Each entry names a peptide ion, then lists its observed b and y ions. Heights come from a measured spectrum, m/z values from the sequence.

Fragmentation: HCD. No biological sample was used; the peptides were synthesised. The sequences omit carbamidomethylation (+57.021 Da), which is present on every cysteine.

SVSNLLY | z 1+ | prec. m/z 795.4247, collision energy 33
#1 182.081;7 (y1)
#2 187.108;52 (b2)
#3 274.140;12 (b3)
#4 295.165;11 (y2)
#5 388.183;41 (b4)
#6 501.267;100 (b5)
#7 614.351;12 (b6)

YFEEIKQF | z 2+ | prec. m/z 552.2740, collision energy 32
#1 166.086;34 (y1)
#2 294.145;40 (y2)
#3 311.139;82 (b2)
#4 422.240;100 (y3)
#5 440.182;21 (b3)
#6 470.742;4 (y7 2+)
#7 535.324;36 (y4)
#8 569.224;22 (b4)
#9 664.366;28 (y5)
#10 682.308;4 (b5)
#11 793.409;60 (y6)
#12 810.403;2 (b6)
#13 938.462;7 (b7)
#14 940.477;23 (y7)

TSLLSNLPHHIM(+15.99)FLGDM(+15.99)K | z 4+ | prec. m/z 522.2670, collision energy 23
#1 189.087;40 (b2)
#2 294.148;18 (y2)
#3 302.171;5 (b3)
#4 466.197;10 (y4)
#5 503.262;5 (b13 3+)
#6 557.938;27 (y14 3+)
#7 579.281;2 (y5)
#8 595.632;58 (y15 3+)
#9 598.307;5 (b16 3+)
#10 633.327;100 (y16 3+)
#11 662.338;38 (y17 3+)
#12 679.323;35 (y11 2+)
#13 680.856;5 (b12 2+)
#14 726.349;8 (y6)
#15 754.390;5 (b13 2+)
#16 792.887;8 (y13 2+)
#17 836.403;27 (y14 2+)
#18 892.945;5 (y15 2+)

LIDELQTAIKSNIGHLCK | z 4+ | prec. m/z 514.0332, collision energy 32
#1 147.113;17 (y1)
#2 227.175;38 (b2)
#3 243.135;26 (y6 3+)
#4 307.143;23 (y2)
#5 342.202;6 (b3)
#6 414.233;5 (y11 3+)
#7 420.228;14 (y3)
#8 471.245;8 (b4)
#9 490.601;7 (y13 3+)
#10 528.296;27 (y14 3+)
#11 528.785;31 (y9 2+)
#12 571.310;5 (y15 3+)
#13 584.329;3 (b5)
#14 585.327;100 (y10 2+)
#15 609.652;19 (y16 3+)
#16 614.308;29 (y5)
#17 620.845;29 (y11 2+)
#18 636.340;3 (b17 3+)
#19 647.347;7 (y17 3+)
#20 663.867;8 (b12 2+)
#21 671.369;97 (y12 2+)
#22 712.388;4 (b6)
#23 727.392;36 (y6)
#24 735.398;49 (y13 2+)
#25 791.940;55 (y14 2+)
#26 856.462;13 (y15 2+)
#27 913.975;16 (y16 2+)
#28 928.467;28 (y8)
#29 1056.562;13 (y9)
#30 1169.646;4 (y10)
#31 1240.683;3 (y11)

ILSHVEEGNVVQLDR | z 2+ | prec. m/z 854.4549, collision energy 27
#1 175.119;18 (y1)
#2 227.175;9 (b2)
#3 290.146;8 (y2)
#4 314.207;2 (b3)
#5 403.230;9 (y3)
#6 451.266;31 (b4)
#7 531.289;17 (y4)
#8 550.335;47 (b5)
#9 630.357;15 (y5)
#10 679.377;18 (b6)
#11 697.855;67 (y12 2+)
#12 729.425;7 (y6)
#13 741.371;89 (y13 2+)
#14 797.913;25 (y14 2+)
#15 808.420;18 (b7)
#16 843.468;6 (y7)
#17 865.441;3 (b8)
#18 900.490;35 (y8)
#19 979.484;5 (b9)
#20 1029.532;31 (y9)
#21 1078.553;11 (b10)
#22 1158.575;100 (y10)
#23 1177.621;10 (b11)
#24 1257.643;55 (y11)
#25 1305.680;5 (b12)
#26 1394.702;5 (y12)
#27 1418.764;2 (b13)
#28 1481.734;10 (y13)
#29 1533.791;7 (b14)

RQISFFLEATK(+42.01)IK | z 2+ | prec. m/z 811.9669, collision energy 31
#1 147.113;57 (y1)
#2 260.197;66 (y2)
#3 285.167;3 (b2)
#4 390.214;3 (b6 2+)
#5 398.251;4 (b3)
#6 430.302;43 (y3)
#7 446.756;11 (b7 2+)
#8 485.283;4 (b4)
#9 511.277;24 (b8 2+)
#10 531.350;29 (y4)
#11 546.795;4 (b9 2+)
#12 597.319;12 (b10 2+)
#13 602.387;33 (y5)
#14 632.352;14 (b5)
#15 682.372;8 (b11 2+)
#16 731.430;14 (y6)
#17 779.420;30 (b6)
#18 844.514;8 (y7)
#19 892.504;38 (b7)
#20 991.582;7 (y8)
#21 1021.547;73 (b8)
#22 1092.584;43 (b9)
#23 1193.631;81 (b10)
#24 1225.683;4 (y10)
#25 1363.737;100 (b11)
#26 1466.825;7 (y12)
#27 1476.821;39 (b12)

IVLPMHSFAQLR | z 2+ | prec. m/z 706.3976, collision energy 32
#1 175.119;10 (y1)
#2 213.160;87 (b2)
#3 288.203;3 (y2)
#4 326.244;6 (b3)
#5 416.262;3 (y3)
#6 423.297;3 (b4)
#7 429.733;49 (y7 2+)
#8 487.299;6 (y4)
#9 495.253;11 (y8 2+)
#10 543.779;94 (y9 2+)
#11 600.321;46 (y10 2+)
#12 634.367;12 (y5)
#13 649.856;4 (y11 2+)
#14 721.399;40 (y6)
#15 778.428;2 (b7)
#16 858.458;33 (y7)
#17 989.499;14 (y8)
#18 1086.551;100 (y9)
#19 1199.635;16 (y10)

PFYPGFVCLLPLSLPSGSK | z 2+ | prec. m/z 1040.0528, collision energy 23
#1 245.128;44 (b2)
#2 291.166;2 (y3)
#3 408.192;51 (b3)
#4 475.251;50 (y5)
#5 505.245;3 (b4)
#6 562.266;5 (b5)
#7 588.335;7 (y6)
#8 675.367;10 (y7)
#9 709.334;17 (b6)
#10 808.403;21 (b7)
#11 836.461;100 (y16 2+)
#12 885.504;75 (y9)
#13 917.992;45 (y17 2+)
#14 968.433;4 (b8)
#15 991.526;2 (y18 2+)
#16 998.588;19 (y10)
#17 1081.518;10 (b9)
#18 1111.672;7 (y11)
#19 1194.602;21 (b10)
#20 1271.703;24 (y12)
#21 1370.771;12 (y13)
#22 1404.738;2 (b12)
#23 1491.771;2 (b13)
#24 1517.840;2 (y14)
#25 1574.861;2 (y15)
#26 1604.854;3 (b14)
#27 1671.914;20 (y16)

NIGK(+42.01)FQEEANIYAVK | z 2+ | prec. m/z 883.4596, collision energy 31
#1 147.113;17 (y1)
#2 228.134;100 (b2)
#3 246.181;15 (y2)
#4 285.156;15 (b3)
#5 317.218;27 (y3)
#6 455.261;26 (b4)
#7 480.282;43 (y4)
#8 593.366;12 (y5)
#9 602.330;8 (b5)
#10 707.409;16 (y6)
#11 730.388;5 (b6)
#12 778.446;27 (y7)
#13 907.488;30 (y8)
#14 1036.531;52 (y9)
#15 1059.510;8 (b9)
#16 1164.589;47 (y10)
#17 1173.553;6 (b10)
#18 1286.638;4 (b11)
#19 1311.658;84 (y11)
#20 1481.763;6 (y12)
#21 1538.785;38 (y13)

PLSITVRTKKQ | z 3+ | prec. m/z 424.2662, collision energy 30
#1 147.076;23 (y1)
#2 211.144;18 (b2)
#3 275.171;13 (y2)
#4 298.176;6 (b3)
#5 430.769;13 (y7 2+)
#6 487.311;13 (y8 2+)
#7 504.314;2 (y4)
#8 512.308;1 (b5)
#9 530.827;100 (y9 2+)
#10 562.861;1 (b10 2+)
#11 587.369;64 (y10 2+)
#12 660.415;4 (y5)
#13 759.484;4 (y6)
#14 860.531;25 (y7)
#15 973.615;4 (y8)
#16 1060.647;3 (y9)

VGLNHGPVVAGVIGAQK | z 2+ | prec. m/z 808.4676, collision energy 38
#1 147.113;43 (y1)
#2 157.097;10 (b2)
#3 270.181;14 (b3)
#4 275.171;33 (y2)
#5 346.208;29 (y3)
#6 384.224;12 (b4)
#7 387.716;2 (b8 2+)
#8 403.230;100 (y4)
#9 437.251;4 (b9 2+)
#10 472.769;2 (b10 2+)
#11 501.280;15 (b11 2+)
#12 516.314;66 (y5)
#13 521.283;46 (b5)
#14 550.814;2 (b12 2+)
#15 578.305;61 (b6)
#16 615.382;9 (y6)
#17 616.859;11 (y13 2+)
#18 672.404;33 (y7)
#19 675.357;12 (b7)
#20 743.441;36 (y8)
#21 774.426;41 (b8)
#22 842.509;22 (y9)
#23 873.494;31 (b9)
#24 941.578;4 (y10)
#25 944.531;25 (b10)
#26 1001.553;76 (b11)
#27 1038.631;27 (y11)
#28 1095.652;33 (y12)
#29 1100.621;47 (b12)
#30 1213.705;7 (b13)
#31 1232.711;5 (y13)
#32 1270.727;7 (b14)
#33 1341.764;7 (b15)

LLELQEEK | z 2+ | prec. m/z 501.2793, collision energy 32
#1 147.113;9 (y1)
#2 227.175;43 (b2)
#3 276.155;12 (y2)
#4 356.218;10 (b3)
#5 388.195;1 (y6 2+)
#6 405.198;20 (y3)
#7 444.737;2 (y7 2+)
#8 533.257;17 (y4)
#9 646.341;38 (y5)
#10 726.403;1 (b6)
#11 775.383;100 (y6)
#12 888.467;34 (y7)

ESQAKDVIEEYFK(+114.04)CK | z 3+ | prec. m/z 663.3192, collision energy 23
#1 147.113;8 (y1)
#2 217.082;5 (b2)
#3 307.143;29 (y2)
#4 345.140;3 (b3)
#5 348.679;14 (y4 2+)
#6 379.688;5 (b7 2+)
#7 416.178;4 (b4)
#8 430.210;32 (y5 2+)
#9 436.230;6 (b8 2+)
#10 494.731;16 (y6 2+)
#11 500.751;17 (b9 2+)
#12 544.273;2 (b5)
#13 549.281;56 (y3)
#14 559.253;25 (y7 2+)
#15 565.272;30 (b10 2+)
#16 615.795;8 (y8 2+)
#17 646.804;10 (b11 2+)
#18 659.299;7 (b6)
#19 665.329;2 (y9 2+)
#20 696.350;100 (y4)
#21 720.338;1 (b12 2+)
#22 722.842;2 (y10 2+)
#23 758.368;49 (b7)
#24 786.890;8 (y11 2+)
#25 822.409;16 (y12 2+)
#26 841.407;8 (b13 2+)
#27 859.413;70 (y5)
#28 871.452;31 (b8)
#29 886.438;14 (y13 2+)
#30 921.422;4 (b14 2+)
#31 929.954;6 (y14 2+)
#32 988.456;44 (y6)
#33 1000.495;17 (b9)
#34 1117.498;39 (y7)
#35 1129.537;27 (b10)
#36 1230.582;1 (y8)
#37 1292.600;6 (b11)